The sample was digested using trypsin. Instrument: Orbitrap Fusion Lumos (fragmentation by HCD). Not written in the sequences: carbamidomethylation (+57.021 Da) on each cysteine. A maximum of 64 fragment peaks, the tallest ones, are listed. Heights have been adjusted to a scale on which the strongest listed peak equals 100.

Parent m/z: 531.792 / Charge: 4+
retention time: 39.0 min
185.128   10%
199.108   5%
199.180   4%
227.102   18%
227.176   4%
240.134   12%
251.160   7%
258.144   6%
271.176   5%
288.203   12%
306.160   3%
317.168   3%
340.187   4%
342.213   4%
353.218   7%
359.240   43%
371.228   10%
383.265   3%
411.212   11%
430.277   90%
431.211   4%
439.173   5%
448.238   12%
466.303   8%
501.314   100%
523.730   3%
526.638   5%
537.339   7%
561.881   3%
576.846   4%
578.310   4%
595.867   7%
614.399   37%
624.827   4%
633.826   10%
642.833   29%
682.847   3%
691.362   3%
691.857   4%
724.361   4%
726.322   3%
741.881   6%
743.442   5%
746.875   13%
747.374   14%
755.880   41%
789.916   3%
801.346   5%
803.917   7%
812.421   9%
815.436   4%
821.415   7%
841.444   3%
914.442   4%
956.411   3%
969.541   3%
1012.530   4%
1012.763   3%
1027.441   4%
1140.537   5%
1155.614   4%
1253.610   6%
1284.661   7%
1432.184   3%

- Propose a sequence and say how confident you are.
  EKLLANGDKWEPELAAAIR
Match confidence: confident, 99%

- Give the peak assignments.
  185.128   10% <internal-LA>
199.108   5% <internal-EP-CO>
199.180   4% <internal-LL-CO>
227.102   18% <internal-EP>
227.176   4% <internal-LL>
240.134   12% <b2-H2O>
251.160   7% <y5^2>
258.144   6% <b2>
271.176   5% <y2-NH3>
288.203   12% <y2>
306.160   3% <?>
317.168   3% <?>
340.187   4% <internal-PEL>
342.213   4% <y3-NH3>
353.218   7% <b3-H2O>
359.240   43% <y3>
371.228   10% <b3>
383.265   3% <?>
411.212   11% <?>
430.277   90% <y4>
431.211   4% <?>
439.173   5% <?>
448.238   12% <?>
466.303   8% <b4-H2O>
501.314   100% <y5>
523.730   3% <?>
526.638   5% <?>
537.339   7% <b5-H2O>
561.881   3% <?>
576.846   4% <?>
578.310   4% <b10^2>
595.867   7% <?>
614.399   37% <y6>
624.827   4% <?>
633.826   10% <b11-H2O^2>
642.833   29% <b11^2>
682.847   3% <b12-NH3^2>
691.362   3% <b12^2>
691.857   4% <b12^2 iso1>
724.361   4% <?>
726.322   3% <?>
741.881   6% <?>
743.442   5% <y7>
746.875   13% <b13-H2O^2>
747.374   14% <b13-NH3^2>
755.880   41% <b13^2>
789.916   3% <?>
801.346   5% <?>
803.917   7% <?>
812.421   9% <b14^2>
815.436   4% <?>
821.415   7% <?>
841.444   3% <b8>
914.442   4% <?>
956.411   3% <?>
969.541   3% <b9>
1012.530   4% <?>
1012.763   3% <?>
1027.441   4% <?>
1140.537   5% <?>
1155.614   4% <b10>
1253.610   6% <?>
1284.661   7% <b11>
1432.184   3% <?>

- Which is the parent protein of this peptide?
  Oxidoreductase-like protein (CTHT_0050220, G0SBG8, Chaetomium thermophilum), residues 859 to 877.

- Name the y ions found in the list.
  y2, y3, y4, y5, y6 and y7.